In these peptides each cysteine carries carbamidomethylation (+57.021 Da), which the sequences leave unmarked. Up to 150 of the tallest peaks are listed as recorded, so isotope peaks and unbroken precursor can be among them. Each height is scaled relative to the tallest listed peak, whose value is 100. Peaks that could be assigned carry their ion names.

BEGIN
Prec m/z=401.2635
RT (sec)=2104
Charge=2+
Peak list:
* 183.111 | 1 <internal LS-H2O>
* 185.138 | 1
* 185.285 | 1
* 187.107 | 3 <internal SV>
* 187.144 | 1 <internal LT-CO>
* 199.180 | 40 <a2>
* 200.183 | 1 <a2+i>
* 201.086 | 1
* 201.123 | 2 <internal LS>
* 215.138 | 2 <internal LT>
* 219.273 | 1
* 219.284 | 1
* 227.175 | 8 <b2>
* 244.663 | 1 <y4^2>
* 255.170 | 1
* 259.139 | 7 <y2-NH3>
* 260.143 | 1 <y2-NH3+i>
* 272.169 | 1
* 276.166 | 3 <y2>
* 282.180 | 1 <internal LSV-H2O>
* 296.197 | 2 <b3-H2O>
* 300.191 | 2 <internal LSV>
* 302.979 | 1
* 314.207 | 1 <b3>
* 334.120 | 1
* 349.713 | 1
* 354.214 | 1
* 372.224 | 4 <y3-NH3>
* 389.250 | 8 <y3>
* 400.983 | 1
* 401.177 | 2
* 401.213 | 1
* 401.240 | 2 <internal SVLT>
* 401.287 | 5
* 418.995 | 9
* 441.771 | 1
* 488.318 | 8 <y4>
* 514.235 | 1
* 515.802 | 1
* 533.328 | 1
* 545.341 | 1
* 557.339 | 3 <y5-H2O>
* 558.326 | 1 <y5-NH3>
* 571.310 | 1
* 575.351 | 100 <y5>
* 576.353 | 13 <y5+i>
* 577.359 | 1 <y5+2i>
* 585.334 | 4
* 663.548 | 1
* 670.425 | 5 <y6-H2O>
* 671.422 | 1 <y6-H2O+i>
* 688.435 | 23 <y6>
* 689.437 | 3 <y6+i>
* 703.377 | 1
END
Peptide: ILSVLTR (very high)
Modified residues: none | Calculated monoisotopic mass: 800.5120 Da | Share of listed intensity explained: 88% | Cleavages seen: 5 of 6 | Neutral mass: 800.512 Da

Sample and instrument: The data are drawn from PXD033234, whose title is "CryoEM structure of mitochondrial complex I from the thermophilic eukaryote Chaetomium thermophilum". The sample comes from Thermochaetoides thermophila. Sample conditions: material: purified mitochondrial complex I. The protease used was trypsin. Recorded with HCD fragmentation (instrument: Orbitrap Fusion Lumos).